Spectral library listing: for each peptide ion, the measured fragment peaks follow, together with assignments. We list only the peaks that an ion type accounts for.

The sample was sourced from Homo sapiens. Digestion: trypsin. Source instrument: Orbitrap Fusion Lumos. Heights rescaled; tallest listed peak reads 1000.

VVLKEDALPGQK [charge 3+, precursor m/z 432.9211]
129.101 <1000> = y1-H2O,
130.085 <227> = y1-NH3,
147.112 <508> = y1,
171.149 <275> = a2,
199.143 <110> = b2,
215.126 <109> = y4²⁺,
332.193 <140> = y3,
429.245 <797> = y4,
567.312 <152> = b11-NH3²⁺,
755.428 <232> = b7,
857.428 <176> = y8
ID confidence: high

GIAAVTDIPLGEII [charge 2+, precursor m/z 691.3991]
132.102 <185> = y1,
143.117 <365> = a2,
171.112 <206> = b2,
183.149 <188> = internal IP-CO,
187.071 <199> = internal GE,
211.145 <154> = internal IP,
242.149 <670> = b3,
245.186 <616> = y2,
300.155 <185> = internal LGE,
313.187 <598> = b4,
384.262 <366> = a5,
397.208 <1000> = internal PLGE,
412.256 <395> = b5,
510.293 <564> = internal PLGEI,
628.327 <446> = b7,
641.387 <926> = y6,
741.418 <437> = b8,
1008.557 <187> = b11,
1137.605 <460> = b12
ID confidence: high